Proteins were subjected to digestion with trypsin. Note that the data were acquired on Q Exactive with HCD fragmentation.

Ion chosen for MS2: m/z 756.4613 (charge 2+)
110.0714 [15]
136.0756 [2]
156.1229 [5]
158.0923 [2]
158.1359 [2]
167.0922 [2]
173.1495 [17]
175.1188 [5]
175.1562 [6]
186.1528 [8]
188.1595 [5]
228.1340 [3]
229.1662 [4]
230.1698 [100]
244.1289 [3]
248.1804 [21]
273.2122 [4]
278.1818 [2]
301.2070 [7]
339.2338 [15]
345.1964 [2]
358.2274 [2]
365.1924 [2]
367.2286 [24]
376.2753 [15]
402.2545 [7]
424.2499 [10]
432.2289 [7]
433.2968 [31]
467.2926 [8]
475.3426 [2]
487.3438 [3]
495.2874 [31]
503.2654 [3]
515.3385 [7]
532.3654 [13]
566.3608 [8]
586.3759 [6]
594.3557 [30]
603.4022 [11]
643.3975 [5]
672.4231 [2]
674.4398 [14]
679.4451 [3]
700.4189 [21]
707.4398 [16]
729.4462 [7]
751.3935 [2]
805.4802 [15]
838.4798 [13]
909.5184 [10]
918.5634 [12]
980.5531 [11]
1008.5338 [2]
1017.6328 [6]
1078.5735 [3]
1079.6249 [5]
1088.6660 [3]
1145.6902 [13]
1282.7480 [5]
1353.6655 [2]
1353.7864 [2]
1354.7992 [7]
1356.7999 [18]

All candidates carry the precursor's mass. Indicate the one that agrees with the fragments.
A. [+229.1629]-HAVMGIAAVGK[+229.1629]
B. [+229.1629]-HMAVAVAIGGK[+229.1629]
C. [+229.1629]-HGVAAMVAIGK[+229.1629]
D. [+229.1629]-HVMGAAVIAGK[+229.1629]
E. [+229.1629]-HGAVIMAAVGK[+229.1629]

E, peptide [+229.1629]-HGAVIMAAVGK[+229.1629]. Number of matched b and y ions: 11 for A, 9 for B, 9 for C, 5 for D and 19 for E.

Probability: 0.99
Marked peaks: 230.1698 -> cleaved tag, 433.2968 -> y2, 495.2874 -> b3, 594.3557 -> b4, 367.2286 -> b1, 707.4398 -> b5, 376.2753 -> y1, 339.2338 -> a1, 110.0714 -> H immonium, 805.4802 -> y6, 674.4398 -> y5, 532.3654 -> y3, 1145.6902 -> y10, 838.4798 -> b6, 918.5634 -> y7, 603.4022 -> y4, 980.5531 -> b8, 424.2499 -> b2, 909.5184 -> b7, 467.2926 -> a3, 566.3608 -> a4, 515.3385 -> y3-NH3, 586.3759 -> y4-NH3, 1017.6328 -> y8, 1079.6249 -> b9, 228.1340 -> internal GAV, 1088.6660 -> y9, 679.4451 -> a5